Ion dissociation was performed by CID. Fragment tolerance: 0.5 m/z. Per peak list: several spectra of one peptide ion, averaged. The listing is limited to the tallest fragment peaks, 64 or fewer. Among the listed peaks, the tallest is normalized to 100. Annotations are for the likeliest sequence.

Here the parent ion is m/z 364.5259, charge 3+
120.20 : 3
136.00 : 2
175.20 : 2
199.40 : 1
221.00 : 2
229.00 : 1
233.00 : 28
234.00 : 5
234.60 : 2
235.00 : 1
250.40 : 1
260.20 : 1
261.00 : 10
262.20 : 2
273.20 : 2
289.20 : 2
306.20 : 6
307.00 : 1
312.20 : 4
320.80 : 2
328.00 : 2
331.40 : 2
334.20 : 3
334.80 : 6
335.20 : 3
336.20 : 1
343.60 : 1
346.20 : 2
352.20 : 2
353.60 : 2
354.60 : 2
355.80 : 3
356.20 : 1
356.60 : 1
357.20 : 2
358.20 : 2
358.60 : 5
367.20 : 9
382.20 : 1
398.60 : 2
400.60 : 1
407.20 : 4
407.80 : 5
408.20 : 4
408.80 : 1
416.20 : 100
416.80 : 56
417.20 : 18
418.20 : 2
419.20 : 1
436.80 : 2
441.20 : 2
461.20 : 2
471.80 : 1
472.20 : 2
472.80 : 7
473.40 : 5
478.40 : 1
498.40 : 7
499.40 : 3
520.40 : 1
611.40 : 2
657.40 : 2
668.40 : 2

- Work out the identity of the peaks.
  y2+ (312.20), y4+ (498.40), y5++ (306.20), y6+ (668.40), y6++ (334.80), y7++ (416.20), y8++ (472.80), b2+ (261.00), a2+ or b4-NH3++ (233.00), y4+ isotope (499.40)

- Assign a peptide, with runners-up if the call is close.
  FIYGLGEHR
Estimated probability: 0.99
Could also be: nothing close